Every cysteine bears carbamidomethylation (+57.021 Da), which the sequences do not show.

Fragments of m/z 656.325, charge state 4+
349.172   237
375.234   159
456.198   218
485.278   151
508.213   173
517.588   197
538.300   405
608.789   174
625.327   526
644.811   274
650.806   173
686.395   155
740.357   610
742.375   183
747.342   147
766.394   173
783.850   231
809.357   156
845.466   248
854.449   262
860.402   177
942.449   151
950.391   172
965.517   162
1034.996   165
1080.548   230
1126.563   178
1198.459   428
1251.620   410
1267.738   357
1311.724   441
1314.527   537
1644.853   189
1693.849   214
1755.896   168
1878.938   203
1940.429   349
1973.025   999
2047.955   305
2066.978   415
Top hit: ASIVNAGDGAHEHPTQALLDSYSIR
Reliability: strong, 90%
Calculated mass: 2621.2834 Da; Intensity explained: 22%; Cleavages seen: 6 of 24; Organism: Flavobacterium johnsoniae; Neutral mass: 2621.271 Da; Order not fixed by the main ion series: A1-N5, G7-L19, S23-R25
Peak assignments:
349.172   237 (n/a)
375.234   159 (y3+)
456.198   218 (n/a)
485.278   151 (b5+)
508.213   173 (n/a)
517.588   197 (n/a)
538.300   405 (y4+)
608.789   174 (n/a)
625.327   526 (y5+)
644.811   274 (n/a)
650.806   173 (n/a)
686.395   155 (n/a)
740.357   610 (y6+)
742.375   183 (y13-NH3++)
747.342   147 (n/a)
766.394   173 (n/a)
783.850   231 (n/a)
809.357   156 (n/a)
845.466   248 (n/a)
854.449   262 (n/a)
860.402   177 (n/a)
942.449   151 (n/a)
950.391   172 (n/a)
965.517   162 (n/a)
1034.996   165 (n/a)
1080.548   230 (n/a)
1126.563   178 (n/a)
1198.459   428 (n/a)
1251.620   410 (n/a)
1267.738   357 (n/a)
1311.724   441 (n/a)
1314.527   537 (n/a)
1644.853   189 (n/a)
1693.849   214 (n/a)
1755.896   168 (n/a)
1878.938   203 (n/a)
1940.429   349 (n/a)
1973.025   999 (n/a)
2047.955   305 (n/a)
2066.978   415 (y19+)

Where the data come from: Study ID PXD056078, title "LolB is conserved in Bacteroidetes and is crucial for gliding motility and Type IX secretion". The sample material stems from Flavobacterium johnsoniae. The sample was digested using trypsin. Acquired on timsTOF Pro.